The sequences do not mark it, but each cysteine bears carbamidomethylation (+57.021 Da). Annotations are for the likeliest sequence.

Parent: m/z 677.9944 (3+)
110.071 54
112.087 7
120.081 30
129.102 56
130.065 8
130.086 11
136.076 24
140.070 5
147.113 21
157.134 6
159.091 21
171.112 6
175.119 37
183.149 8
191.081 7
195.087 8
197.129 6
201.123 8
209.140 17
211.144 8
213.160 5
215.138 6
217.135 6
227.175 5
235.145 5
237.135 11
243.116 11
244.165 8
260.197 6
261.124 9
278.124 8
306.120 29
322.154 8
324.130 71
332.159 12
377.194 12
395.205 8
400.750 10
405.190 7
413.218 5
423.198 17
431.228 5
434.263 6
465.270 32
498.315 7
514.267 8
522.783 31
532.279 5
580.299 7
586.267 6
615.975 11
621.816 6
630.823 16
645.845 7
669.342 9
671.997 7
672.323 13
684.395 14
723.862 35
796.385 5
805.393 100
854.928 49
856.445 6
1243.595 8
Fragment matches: {"y1 +R": 175.12, "y6^2": 400.75, "y7^2 +E": 465.27, "y8^2 +D": 522.78, "y9^2 +D": 580.30, "y10^2 +T": 630.82, "y11^2 +W": 723.86, "y12^2 +Y": 805.39, "y13^2 +V": 854.93, "y14^3 +H": 615.98, "b3 +EGH": 324.13, "b4 +V": 423.20, "b5 +Y": 586.27, "y4-NH3": 498.32, "y5-NH3": 684.40, "y8-NH3^2": 514.27, "y10-NH3": 1243.60, "y10-H2O^2": 621.82, "y12-H2O^2": 796.39, "b3-H2O": 306.12, "b4-H2O": 405.19, "a4": 395.21, "prec-H2O^3": 672.00, "prec-NH3^3": 672.32, "int. GH": 195.09, "int. HV-CO": 209.14, "int. HV": 237.14, "imm. H": 110.07, "imm. R-NH3": 112.09, "imm. Y": 136.08, "imm. W": 159.09}
Hits:
1) EGHVYWTDDEVWAIRR	99%
Molecular formula: C92H130N26O27
Calculated monoisotopic mass: 2030.9599 Da
Cleavages seen: 10 of 15
Measured neutral mass: 2030.961 Da
Residues the ladder does not order: E1-G2, V11-R15

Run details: Experimental condition: run type: standard. These are HCD spectra. Origin: chemical peptide synthesis.